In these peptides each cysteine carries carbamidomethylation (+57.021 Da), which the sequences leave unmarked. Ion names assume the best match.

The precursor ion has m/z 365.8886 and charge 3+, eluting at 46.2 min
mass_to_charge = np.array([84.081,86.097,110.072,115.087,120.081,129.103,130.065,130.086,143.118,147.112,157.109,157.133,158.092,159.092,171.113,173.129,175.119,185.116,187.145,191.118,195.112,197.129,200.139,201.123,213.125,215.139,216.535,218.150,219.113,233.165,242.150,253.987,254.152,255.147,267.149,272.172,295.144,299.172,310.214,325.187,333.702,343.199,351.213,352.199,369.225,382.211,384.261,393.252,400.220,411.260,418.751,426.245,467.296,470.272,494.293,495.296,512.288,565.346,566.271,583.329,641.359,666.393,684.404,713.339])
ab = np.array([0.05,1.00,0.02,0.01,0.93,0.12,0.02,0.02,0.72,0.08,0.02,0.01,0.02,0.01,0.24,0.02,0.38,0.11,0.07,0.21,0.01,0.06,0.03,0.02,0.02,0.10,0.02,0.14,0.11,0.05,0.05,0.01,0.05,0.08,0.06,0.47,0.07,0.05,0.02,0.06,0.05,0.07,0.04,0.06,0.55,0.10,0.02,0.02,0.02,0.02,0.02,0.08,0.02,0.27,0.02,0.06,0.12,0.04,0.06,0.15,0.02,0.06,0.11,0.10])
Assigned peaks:
- imm L/I, 86.097
- a2, 143.118
- y1-H2O, 157.109
- y1-NH3, 158.092
- b2, 171.113
- y1, 175.119
- y3^2+, 185.116
- int(IT-CO), 187.145
- int(PP), 195.112
- int(IT-H2O), 197.129
- int(IT), 215.139
- b3, 242.150
- y2-NH3, 255.147
- y2, 272.172
- b4, 299.172
- y6-H2O^2+, 333.702
- int(AGIT), 343.199
- y3-H2O, 351.213
- y3-NH3, 352.199
- y3, 369.225
- y8-H2O^2+, 418.751
- y4, 470.272
- b6-H2O, 495.296
- y5-H2O, 565.346
- y6-H2O, 666.393
- y6, 684.404
Best hit: GLAGITLTPPR (99%)
Modifications: none
Elemental formula: C49H86N14O14
Error: -0.7 ppm
Matched intensity: 62%
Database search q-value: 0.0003
Organism: Frankia alni
Observed mass: 1094.644 Da
Order not shown by the fragments: G1-L2, T6-L7

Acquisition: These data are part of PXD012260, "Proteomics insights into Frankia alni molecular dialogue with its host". Taxon: Frankia alni ACN14a. Proteins briefly run into SDS-PAGE, excised as a single band, trypsin-digested; peptides analysed by nanoLC-MS/MS on a Q Exactive HF. Sample details: strain: ACN14a. Digestion: trypsin.